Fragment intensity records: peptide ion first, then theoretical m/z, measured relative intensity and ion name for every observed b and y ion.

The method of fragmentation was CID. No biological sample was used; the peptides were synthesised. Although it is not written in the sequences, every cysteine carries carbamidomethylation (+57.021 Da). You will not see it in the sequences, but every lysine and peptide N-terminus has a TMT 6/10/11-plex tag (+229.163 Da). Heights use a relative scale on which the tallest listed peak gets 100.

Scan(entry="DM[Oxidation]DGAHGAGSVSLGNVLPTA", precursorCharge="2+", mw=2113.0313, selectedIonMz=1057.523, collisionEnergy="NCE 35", ions=[
    (345.197, 4.0, "b1"),
    (401.239, 1.0, "y4"),
    (492.233, 3.0, "b2"),
    (500.308, 1.0, "y5"),
    (572.748, 3.0, "b10++"),
    (607.260, 9.0, "b3"),
    (622.282, 2.0, "b11++"),
    (665.798, 1.0, "b12++"),
    (671.372, 2.0, "y7"),
    (690.367, 2.0, "y15++"),
    (722.340, 3.0, "b13++"),
    (735.318, 4.0, "b5"),
    (750.851, 6.0, "b14++"),
    (754.397, 2.0, "y17++"),
    (784.456, 3.0, "y8"),
    (807.873, 30.0, "b15++"),
    (811.910, 3.0, "y18++"),
    (857.407, 79.0, "b16++"),
    (871.488, 4.0, "y9"),
    (872.377, 9.0, "b6"),
    (885.428, 2.0, "y19++"),
    (913.949, 100.0, "b17++"),
    (929.398, 14.0, "b7"),
    (962.475, 5.0, "b18++"),
    (1000.436, 13.0, "b8"),
    (1012.999, 20.0, "b19++"),
    (1114.610, 3.0, "y12"),
    (1144.489, 2.0, "b10"),
    (1185.647, 6.0, "y13"),
    (1242.669, 3.0, "y14"),
    (1243.557, 8.0, "b11"),
    (1330.589, 2.0, "b12"),
    (1379.728, 3.0, "y15"),
    (1443.674, 4.0, "b13"),
    (1500.695, 2.0, "b14"),
    (1507.786, 5.0, "y17"),
    (1614.738, 1.0, "b15"),
    (1622.813, 2.0, "y18"),
    (1713.806, 3.0, "b16"),
    (1769.849, 2.0, "y19"),
    (1826.890, 3.0, "b17")
])

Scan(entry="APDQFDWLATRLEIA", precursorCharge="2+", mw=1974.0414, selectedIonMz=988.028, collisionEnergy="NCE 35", ions=[
    (301.207, 11.0, "b1"),
    (513.287, 56.0, "b3"),
    (601.367, 4.0, "y5"),
    (641.346, 6.0, "b4"),
    (702.414, 6.0, "y6"),
    (765.899, 14.0, "b11++"),
    (773.452, 10.0, "y7"),
    (788.414, 5.0, "b5"),
    (789.402, 2.0, "y13++"),
    (822.441, 5.0, "b12++"),
    (837.928, 2.0, "y14++"),
    (886.536, 34.0, "y8"),
    (903.441, 86.0, "b6"),
    (943.504, 5.0, "b14++"),
    (1072.615, 100.0, "y9"),
    (1089.520, 12.0, "b7"),
    (1187.642, 10.0, "y10"),
    (1202.604, 14.0, "b8"),
    (1273.641, 8.0, "b9"),
    (1334.710, 7.0, "y11"),
    (1374.689, 3.0, "b10"),
    (1462.769, 40.0, "y12"),
    (1577.796, 2.0, "y13"),
    (1674.849, 45.0, "y14")
])

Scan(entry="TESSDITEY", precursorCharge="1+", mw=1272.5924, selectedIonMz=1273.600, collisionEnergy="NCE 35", ions=[
    (460.260, 7.0, "b2"),
    (547.292, 5.0, "b3"),
    (634.325, 6.0, "b4"),
    (749.352, 100.0, "b5"),
    (862.436, 39.0, "b6"),
    (963.483, 23.0, "b7"),
    (1092.526, 65.0, "b8")
])

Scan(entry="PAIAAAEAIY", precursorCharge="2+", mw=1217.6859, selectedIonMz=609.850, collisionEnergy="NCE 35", ions=[
    (295.165, 16.7, "y2"),
    (495.245, 16.7, "y4"),
    (511.344, 25.0, "b3"),
    (566.282, 25.0, "y5"),
    (582.381, 58.3, "b4"),
    (653.418, 16.7, "b5"),
    (724.456, 16.7, "b6"),
    (853.498, 16.7, "b7"),
    (924.535, 100.0, "b8")
])

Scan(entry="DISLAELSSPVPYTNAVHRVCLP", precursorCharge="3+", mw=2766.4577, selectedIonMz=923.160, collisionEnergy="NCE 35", ions=[
    (345.197, 15.6, "b1"),
    (458.281, 9.4, "b2"),
    (476.263, 3.1, "y8++"),
    (545.313, 12.5, "b3"),
    (583.809, 6.2, "y10++"),
    (644.355, 21.9, "y5"),
    (658.397, 25.0, "b4"),
    (665.340, 3.1, "y11++"),
    (713.867, 100.0, "y12++"),
    (729.434, 31.2, "b5"),
    (763.401, 6.2, "y13++"),
    (781.414, 40.6, "y6"),
    (811.927, 40.6, "y14++"),
    (855.443, 31.2, "y15++"),
    (858.477, 93.7, "b6"),
    (880.482, 28.1, "y7"),
    (898.959, 12.5, "y16++"),
    (951.519, 9.4, "y8"),
    (955.501, 15.6, "y17++"),
    (971.561, 31.2, "b7"),
    (1055.541, 3.1, "y19++"),
    (1058.593, 34.4, "b8"),
    (1062.562, 25.0, "b18++"),
    (1065.562, 15.6, "y9"),
    (1112.083, 6.2, "y20++"),
    (1140.613, 28.1, "b19++"),
    (1145.625, 37.5, "b9"),
    (1155.599, 6.2, "y21++"),
    (1166.610, 9.4, "y10"),
    (1190.147, 34.4, "b20++"),
    (1212.141, 6.2, "y22++"),
    (1242.678, 3.1, "b10"),
    (1270.162, 9.4, "b21++"),
    (1326.704, 6.2, "b22++"),
    (1329.673, 6.2, "y11"),
    (1341.746, 90.6, "b11"),
    (1426.726, 81.2, "y12"),
    (1525.794, 3.1, "y13"),
    (1601.862, 3.1, "b13"),
    (1622.847, 15.6, "y14"),
    (1709.879, 3.1, "y15")
])

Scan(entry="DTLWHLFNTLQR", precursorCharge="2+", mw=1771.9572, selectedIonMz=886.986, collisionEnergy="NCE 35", ions=[
    (303.178, 2.0, "y2"),
    (345.197, 31.0, "b1"),
    (416.262, 6.0, "y3"),
    (446.245, 28.0, "b2"),
    (498.279, 7.0, "b6++"),
    (514.785, 2.0, "y8++"),
    (517.309, 8.0, "y4"),
    (559.329, 55.0, "b3"),
    (571.813, 7.0, "b7++"),
    (607.825, 3.0, "y9++"),
    (628.835, 10.0, "b8++"),
    (631.352, 22.0, "y5"),
    (664.367, 1.0, "y10++"),
    (679.359, 5.0, "b9++"),
    (714.891, 8.0, "y11++"),
    (735.901, 1.0, "b10++"),
    (745.408, 68.0, "b4"),
    (778.421, 53.0, "y6"),
    (799.930, 13.0, "b11++"),
    (891.505, 24.0, "y7"),
    (995.551, 31.0, "b6"),
    (1028.564, 100.0, "y8"),
    (1142.620, 16.0, "b7"),
    (1214.643, 69.0, "y9"),
    (1256.662, 12.0, "b8"),
    (1327.727, 23.0, "y10"),
    (1357.710, 4.0, "b9"),
    (1428.775, 39.0, "y11"),
    (1470.794, 5.0, "b10"),
    (1598.853, 18.0, "b11")
])

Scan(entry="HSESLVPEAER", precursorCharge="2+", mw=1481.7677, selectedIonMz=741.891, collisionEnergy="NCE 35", ions=[
    (304.162, 2.0, "y2"),
    (367.229, 20.0, "b1"),
    (375.199, 25.0, "y3"),
    (392.214, 1.0, "b5++"),
    (454.261, 9.0, "b2"),
    (504.241, 2.0, "y4"),
    (554.795, 1.0, "b8++"),
    (583.304, 26.0, "b3"),
    (601.294, 54.0, "y5"),
    (654.835, 5.0, "b10++"),
    (670.336, 14.0, "b4"),
    (700.362, 18.0, "y6"),
    (783.420, 40.0, "b5"),
    (813.446, 9.0, "y7"),
    (882.488, 100.0, "b6"),
    (900.479, 43.0, "y8"),
    (979.541, 2.0, "b7"),
    (1029.521, 17.0, "y9"),
    (1108.584, 22.0, "b8"),
    (1116.553, 62.0, "y10"),
    (1179.621, 2.0, "b9"),
    (1308.663, 18.0, "b10")
])

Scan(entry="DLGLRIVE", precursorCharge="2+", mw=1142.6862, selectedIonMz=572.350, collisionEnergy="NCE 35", ions=[
    (247.129, 5.0, "y2"),
    (343.713, 2.0, "y6++"),
    (345.197, 43.0, "b1"),
    (392.748, 84.0, "b5++"),
    (449.290, 43.0, "b6++"),
    (458.281, 15.0, "b2"),
    (498.824, 100.0, "b7++"),
    (515.303, 35.0, "b3"),
    (516.314, 10.0, "y4"),
    (628.387, 16.0, "b4"),
    (629.398, 7.0, "y5"),
    (686.420, 13.0, "y6"),
    (784.488, 1.0, "b5"),
    (799.504, 59.0, "y7"),
    (897.572, 4.0, "b6"),
    (996.640, 1.0, "b7")
])

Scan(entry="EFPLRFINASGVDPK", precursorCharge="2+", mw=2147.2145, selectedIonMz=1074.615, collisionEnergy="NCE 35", ions=[
    (359.213, 2.2, "b1"),
    (376.276, 10.0, "y1"),
    (473.328, 77.8, "y2"),
    (588.355, 1.1, "y3"),
    (731.406, 1.1, "b11++"),
    (744.445, 1.1, "y5"),
    (773.451, 1.1, "y12++"),
    (780.940, 2.2, "b12++"),
    (831.477, 2.2, "y6"),
    (838.454, 37.8, "b13++"),
    (872.519, 2.2, "b5"),
    (886.980, 2.2, "b14++"),
    (895.512, 12.2, "y14++"),
    (902.514, 2.2, "y7"),
    (1016.557, 3.3, "y8"),
    (1019.588, 4.4, "b6"),
    (1129.641, 1.1, "y9"),
    (1132.672, 2.2, "b7"),
    (1246.715, 2.2, "b8"),
    (1276.710, 2.2, "y10"),
    (1317.752, 6.7, "b9"),
    (1404.784, 1.1, "b10"),
    (1545.895, 1.1, "y12"),
    (1560.874, 3.3, "b12"),
    (1675.901, 100.0, "b13"),
    (1772.953, 4.4, "b14"),
    (1790.016, 1.1, "y14")
])

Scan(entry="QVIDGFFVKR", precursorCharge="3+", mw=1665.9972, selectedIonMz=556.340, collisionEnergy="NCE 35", ions=[
    (175.119, 5.0, "y1"),
    (358.229, 3.0, "b1"),
    (457.297, 6.0, "b2"),
    (491.805, 100.0, "y6++"),
    (532.377, 2.0, "y2"),
    (549.319, 2.0, "y7++"),
    (570.381, 2.0, "b3"),
    (605.861, 2.0, "y8++"),
    (655.395, 7.0, "y9++"),
    (685.408, 43.0, "b4"),
    (742.430, 3.0, "b5"),
    (746.950, 10.0, "b9++"),
    (889.498, 2.0, "b6"),
    (982.604, 1.0, "y6"),
    (1036.567, 1.0, "b7")
])